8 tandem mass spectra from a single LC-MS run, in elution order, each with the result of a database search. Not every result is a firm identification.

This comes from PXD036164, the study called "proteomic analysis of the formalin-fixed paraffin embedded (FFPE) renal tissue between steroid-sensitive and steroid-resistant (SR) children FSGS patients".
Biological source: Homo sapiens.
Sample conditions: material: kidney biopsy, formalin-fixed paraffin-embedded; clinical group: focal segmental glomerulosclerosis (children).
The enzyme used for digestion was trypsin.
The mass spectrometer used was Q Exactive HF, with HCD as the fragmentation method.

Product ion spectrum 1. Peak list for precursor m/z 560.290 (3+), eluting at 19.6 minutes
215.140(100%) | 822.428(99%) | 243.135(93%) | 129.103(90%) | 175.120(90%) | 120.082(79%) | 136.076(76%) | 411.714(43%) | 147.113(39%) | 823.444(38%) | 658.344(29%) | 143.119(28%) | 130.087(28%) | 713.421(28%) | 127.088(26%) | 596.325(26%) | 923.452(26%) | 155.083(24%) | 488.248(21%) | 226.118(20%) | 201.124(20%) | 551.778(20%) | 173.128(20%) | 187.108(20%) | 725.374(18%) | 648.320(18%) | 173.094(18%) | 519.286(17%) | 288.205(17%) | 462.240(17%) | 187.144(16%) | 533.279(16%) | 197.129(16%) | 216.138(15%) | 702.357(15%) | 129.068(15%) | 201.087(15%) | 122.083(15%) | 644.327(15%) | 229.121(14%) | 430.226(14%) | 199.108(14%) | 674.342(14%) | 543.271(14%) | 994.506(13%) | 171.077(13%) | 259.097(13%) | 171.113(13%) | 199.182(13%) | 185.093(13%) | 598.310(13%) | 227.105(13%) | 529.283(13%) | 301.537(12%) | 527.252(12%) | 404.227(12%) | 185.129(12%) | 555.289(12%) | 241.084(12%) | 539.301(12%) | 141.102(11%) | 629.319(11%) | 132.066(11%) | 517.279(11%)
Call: LELEEAATPEGH[Carbamidomethyl]AVR
Posterior probability: 70%
Matched peaks: 215.140 = a2+, 822.428 = y7+, 243.135 = b2+, 175.120 = y1+, 411.714 = y7++, 596.325 = y5+, 923.452 = y8+, 725.374 = y6+, 462.240 = y8++, 533.279 = y10++, 994.506 = y9+, 539.301 = y4+

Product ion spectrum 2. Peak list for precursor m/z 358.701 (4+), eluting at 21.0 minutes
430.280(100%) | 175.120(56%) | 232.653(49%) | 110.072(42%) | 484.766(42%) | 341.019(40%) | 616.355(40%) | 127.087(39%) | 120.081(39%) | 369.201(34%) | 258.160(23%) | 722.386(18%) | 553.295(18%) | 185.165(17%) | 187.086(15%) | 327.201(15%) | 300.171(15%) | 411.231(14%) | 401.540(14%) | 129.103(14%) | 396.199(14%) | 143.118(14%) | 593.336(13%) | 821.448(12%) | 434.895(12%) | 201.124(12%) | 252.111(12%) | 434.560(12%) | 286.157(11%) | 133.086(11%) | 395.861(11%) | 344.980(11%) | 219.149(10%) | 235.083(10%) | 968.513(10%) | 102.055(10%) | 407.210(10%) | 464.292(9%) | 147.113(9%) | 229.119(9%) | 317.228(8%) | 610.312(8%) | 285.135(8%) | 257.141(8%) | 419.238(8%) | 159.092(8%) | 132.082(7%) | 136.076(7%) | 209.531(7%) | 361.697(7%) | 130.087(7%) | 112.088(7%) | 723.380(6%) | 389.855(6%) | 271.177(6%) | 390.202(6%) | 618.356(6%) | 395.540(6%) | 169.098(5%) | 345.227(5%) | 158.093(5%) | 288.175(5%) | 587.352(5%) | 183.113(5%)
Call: LVNHFVEEFK[Methyl]R
Posterior probability: 90%
Matched peaks: 175.120 = y1+, 232.653 = y3++, 110.072 = immonium H, 484.766 = y7++, 120.081 = immonium F, 369.201 = y8+++, 722.386 = y5+, 553.295 = y8++, 185.165 = a2+, 327.201 = b3+, 411.231 = y6++, 593.336 = y4+, 821.448 = y6+, 201.124 = int(VE-CO), 252.111 = int(NH), 968.513 = y7+, 102.055 = immonium E, 407.210 = y9+++, 464.292 = y3+, 229.119 = int(VE), 317.228 = y2+, 610.312 = y9++, 285.135 = int(HF), 257.141 = int(HF-CO), 361.697 = y5++, 112.088 = immonium R-NH3, 158.093 = y1-NH3+

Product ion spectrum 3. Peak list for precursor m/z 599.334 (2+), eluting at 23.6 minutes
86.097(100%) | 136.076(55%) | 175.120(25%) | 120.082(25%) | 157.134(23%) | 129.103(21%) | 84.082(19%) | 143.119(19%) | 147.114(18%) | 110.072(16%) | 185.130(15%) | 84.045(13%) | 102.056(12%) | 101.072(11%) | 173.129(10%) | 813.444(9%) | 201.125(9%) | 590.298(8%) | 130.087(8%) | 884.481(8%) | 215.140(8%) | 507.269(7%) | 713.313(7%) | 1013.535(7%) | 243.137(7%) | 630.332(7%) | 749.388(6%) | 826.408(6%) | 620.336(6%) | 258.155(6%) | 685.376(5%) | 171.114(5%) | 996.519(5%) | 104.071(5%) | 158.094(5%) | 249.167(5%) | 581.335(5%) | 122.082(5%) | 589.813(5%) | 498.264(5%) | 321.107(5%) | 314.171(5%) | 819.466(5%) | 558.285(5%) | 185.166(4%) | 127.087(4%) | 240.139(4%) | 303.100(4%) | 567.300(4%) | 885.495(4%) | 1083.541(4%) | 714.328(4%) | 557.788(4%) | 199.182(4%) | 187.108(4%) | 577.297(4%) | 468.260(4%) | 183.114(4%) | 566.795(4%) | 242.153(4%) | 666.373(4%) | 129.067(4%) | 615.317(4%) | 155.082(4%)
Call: ALEAFETFK[Methyl]K
Posterior probability: 65%
Other contenders: ALEAFE[Methyl]TFKK (confidence 20%)
Matched peaks (best match): 86.097 = immonium L/I, 120.082 = immonium F, 157.134 = a2+, 129.103 = y1-H2O+, 84.082 = immonium K-NH3, 147.114 = y1+, 185.130 = b2+, 84.045 = immonium E-H2O, 102.056 = immonium E, 813.444 = y6+, 130.087 = y1-NH3+, 884.481 = y7+, 507.269 = y8++, 1013.535 = y8+, 996.519 = y8-NH3+, 498.264 = y8-H2O++, 314.171 = b3+, 666.373 = y5+

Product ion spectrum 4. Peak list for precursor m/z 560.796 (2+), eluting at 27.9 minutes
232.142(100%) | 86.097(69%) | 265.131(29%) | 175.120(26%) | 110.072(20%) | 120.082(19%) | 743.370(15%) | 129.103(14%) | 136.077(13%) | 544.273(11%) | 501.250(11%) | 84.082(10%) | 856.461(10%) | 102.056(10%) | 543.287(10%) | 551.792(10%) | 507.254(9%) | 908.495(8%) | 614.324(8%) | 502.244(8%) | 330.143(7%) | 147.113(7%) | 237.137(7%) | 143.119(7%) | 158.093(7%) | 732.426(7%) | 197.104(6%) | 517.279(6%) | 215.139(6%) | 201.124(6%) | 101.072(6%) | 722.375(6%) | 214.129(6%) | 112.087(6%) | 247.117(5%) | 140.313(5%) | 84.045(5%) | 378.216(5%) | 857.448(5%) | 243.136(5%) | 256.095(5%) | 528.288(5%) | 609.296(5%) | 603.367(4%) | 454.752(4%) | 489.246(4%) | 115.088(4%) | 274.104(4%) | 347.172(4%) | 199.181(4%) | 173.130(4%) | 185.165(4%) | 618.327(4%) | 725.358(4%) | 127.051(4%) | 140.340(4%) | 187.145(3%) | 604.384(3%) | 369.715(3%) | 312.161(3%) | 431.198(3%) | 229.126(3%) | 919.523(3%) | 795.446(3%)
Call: [Formyl]-VHIEIGPDGR
Posterior probability: 90%
Matched peaks: 232.142 = y2+, 86.097 = immonium L/I, 265.131 = b2+, 175.120 = y1+, 110.072 = immonium H, 743.370 = y7+, 501.250 = y5+, 856.461 = y8+, 102.056 = immonium E, 551.792 = prec-H2O++, 507.254 = b4+, 614.324 = y6+, 330.143 = y3-NH3+, 237.137 = a2+, 158.093 = y1-NH3+, 215.139 = int(IE-CO), 214.129 = y2-H2O+, 112.087 = immonium R-NH3, 247.117 = b2-H2O+, 84.045 = immonium E-H2O, 378.216 = b3+, 243.136 = int(IE), 489.246 = b4-H2O+, 347.172 = y3+, 725.358 = y7-H2O+

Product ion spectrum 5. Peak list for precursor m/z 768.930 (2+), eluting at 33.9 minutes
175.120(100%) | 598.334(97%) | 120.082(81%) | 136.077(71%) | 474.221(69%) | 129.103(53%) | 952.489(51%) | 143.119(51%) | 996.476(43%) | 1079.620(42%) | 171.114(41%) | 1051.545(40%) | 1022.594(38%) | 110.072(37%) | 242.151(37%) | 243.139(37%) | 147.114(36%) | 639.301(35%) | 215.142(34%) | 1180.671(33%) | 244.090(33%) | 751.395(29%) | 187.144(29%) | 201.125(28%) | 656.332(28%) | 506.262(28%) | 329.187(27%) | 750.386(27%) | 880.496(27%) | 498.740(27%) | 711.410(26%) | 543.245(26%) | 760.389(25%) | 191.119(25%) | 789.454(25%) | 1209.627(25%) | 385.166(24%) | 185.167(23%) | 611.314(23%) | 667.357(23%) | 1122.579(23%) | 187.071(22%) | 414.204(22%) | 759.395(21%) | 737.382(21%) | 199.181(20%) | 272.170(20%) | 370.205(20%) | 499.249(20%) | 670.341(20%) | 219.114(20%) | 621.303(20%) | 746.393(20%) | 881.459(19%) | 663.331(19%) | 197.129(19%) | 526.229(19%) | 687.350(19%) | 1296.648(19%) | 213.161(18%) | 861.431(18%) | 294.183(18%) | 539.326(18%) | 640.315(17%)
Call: GQ[Deamidated]GLTGPTLLPGTPAR
Posterior probability: 98%
Matched peaks: 175.120 = y1+, 598.334 = y6+, 1079.620 = y11+, 1022.594 = y10+, 1180.671 = y12+, 244.090 = b3+, 711.410 = y7+, 187.071 = b2+

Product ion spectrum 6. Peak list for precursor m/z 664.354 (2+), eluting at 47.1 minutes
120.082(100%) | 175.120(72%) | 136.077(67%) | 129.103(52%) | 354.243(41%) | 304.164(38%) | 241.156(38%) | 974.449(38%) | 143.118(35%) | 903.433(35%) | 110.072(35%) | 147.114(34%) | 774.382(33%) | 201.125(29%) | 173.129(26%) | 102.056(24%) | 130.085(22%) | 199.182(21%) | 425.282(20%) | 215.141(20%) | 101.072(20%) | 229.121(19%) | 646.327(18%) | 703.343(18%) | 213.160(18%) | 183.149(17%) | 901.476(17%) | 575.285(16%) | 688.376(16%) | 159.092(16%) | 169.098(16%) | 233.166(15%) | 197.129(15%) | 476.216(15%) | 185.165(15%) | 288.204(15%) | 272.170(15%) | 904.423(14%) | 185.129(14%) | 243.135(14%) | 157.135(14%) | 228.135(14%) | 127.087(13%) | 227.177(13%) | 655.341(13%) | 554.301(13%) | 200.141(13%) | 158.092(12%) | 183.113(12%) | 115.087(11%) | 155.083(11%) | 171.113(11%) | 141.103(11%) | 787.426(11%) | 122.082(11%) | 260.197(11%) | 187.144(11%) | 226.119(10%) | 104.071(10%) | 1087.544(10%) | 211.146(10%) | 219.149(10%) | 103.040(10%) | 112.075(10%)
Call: [Formyl]-LVLAEAQVGDER
Posterior probability: 90%
Matched peaks: 175.120 = y1+, 354.243 = b3+, 304.164 = y2+, 241.156 = b2+, 974.449 = y9+, 903.433 = y8+, 774.382 = y7+, 102.056 = immonium E, 425.282 = b4+, 101.072 = immonium Q, 703.343 = y6+, 213.160 = a2+, 575.285 = y5+, 476.216 = y4+, 655.341 = prec-H2O++, 158.092 = y1-NH3+, 1087.544 = y10+

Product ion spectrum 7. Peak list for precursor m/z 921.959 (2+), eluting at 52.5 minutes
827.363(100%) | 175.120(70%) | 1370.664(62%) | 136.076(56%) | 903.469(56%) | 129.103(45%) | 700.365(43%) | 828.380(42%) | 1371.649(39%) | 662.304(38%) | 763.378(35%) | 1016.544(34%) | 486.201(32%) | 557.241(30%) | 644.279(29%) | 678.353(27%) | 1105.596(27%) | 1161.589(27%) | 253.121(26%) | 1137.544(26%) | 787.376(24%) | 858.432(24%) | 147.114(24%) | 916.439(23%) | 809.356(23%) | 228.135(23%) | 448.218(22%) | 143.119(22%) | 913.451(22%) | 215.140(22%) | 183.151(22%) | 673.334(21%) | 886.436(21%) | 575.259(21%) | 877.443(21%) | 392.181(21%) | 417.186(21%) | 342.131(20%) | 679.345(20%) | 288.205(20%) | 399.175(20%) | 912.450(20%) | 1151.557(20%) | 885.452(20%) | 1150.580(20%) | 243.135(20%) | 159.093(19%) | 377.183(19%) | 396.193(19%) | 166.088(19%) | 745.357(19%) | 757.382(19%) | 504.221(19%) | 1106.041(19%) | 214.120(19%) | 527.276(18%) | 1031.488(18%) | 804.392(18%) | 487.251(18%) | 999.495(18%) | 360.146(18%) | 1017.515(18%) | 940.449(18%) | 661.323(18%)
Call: LEGGVAYNVIPATM[Oxidation]SASF
Posterior probability: 65%
Other contenders: LEGGVAYNVIP[Oxidation]ATMSASF (confidence 20%)
Matched peaks (best match): 827.363 = y8+, 136.076 = immonium Y, 903.469 = b9+, 1016.544 = b10+, 253.121 = y2+, 787.376 = b8-NH3+, 809.356 = y8-H2O+, 228.135 = int(GVA), 448.218 = int(VAYN), 913.451 = prec-NH3++, 215.140 = a2+, 886.436 = b9-NH3+, 885.452 = b9-H2O+, 243.135 = b2+, 377.183 = int(YNV), 166.088 = y1+, 214.120 = int(GGV), 527.276 = b6+, 804.392 = b8+, 940.449 = y9+

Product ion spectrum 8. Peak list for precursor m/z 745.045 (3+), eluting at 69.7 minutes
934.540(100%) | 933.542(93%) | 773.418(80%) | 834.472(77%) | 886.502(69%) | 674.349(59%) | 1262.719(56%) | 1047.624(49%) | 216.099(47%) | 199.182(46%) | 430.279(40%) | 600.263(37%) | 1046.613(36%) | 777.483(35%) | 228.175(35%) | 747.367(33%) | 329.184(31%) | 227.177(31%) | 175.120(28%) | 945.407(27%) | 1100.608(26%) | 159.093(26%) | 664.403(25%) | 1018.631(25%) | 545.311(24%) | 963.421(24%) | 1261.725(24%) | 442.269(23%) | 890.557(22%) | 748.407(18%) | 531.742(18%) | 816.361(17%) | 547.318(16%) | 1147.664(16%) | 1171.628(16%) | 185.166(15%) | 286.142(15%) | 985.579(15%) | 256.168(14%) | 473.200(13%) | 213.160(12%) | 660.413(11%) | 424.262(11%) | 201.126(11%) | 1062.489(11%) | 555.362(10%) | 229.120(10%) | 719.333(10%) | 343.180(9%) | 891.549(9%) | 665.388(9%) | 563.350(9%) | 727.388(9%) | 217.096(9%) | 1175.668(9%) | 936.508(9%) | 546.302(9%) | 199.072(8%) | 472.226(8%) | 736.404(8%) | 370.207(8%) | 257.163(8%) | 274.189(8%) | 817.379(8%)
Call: [Carbamidomethyl]-VVNDDFSEVADVLVEDGVVR
Posterior probability: 60%
Matched peaks: 773.418 = y7+, 886.502 = y8+, 674.349 = y6+, 430.279 = y4+, 600.263 = b5+, 228.175 = a2+, 175.120 = y1+, 945.407 = b8-H2O+, 1100.608 = y10+, 545.311 = y5+, 963.421 = b8+, 816.361 = b7-H2O+, 1171.628 = y11+, 286.142 = int(VAD), 985.579 = y9+, 256.168 = b2+, 1062.489 = b9+, 370.207 = b3+, 257.163 = y2-NH3+, 274.189 = y2+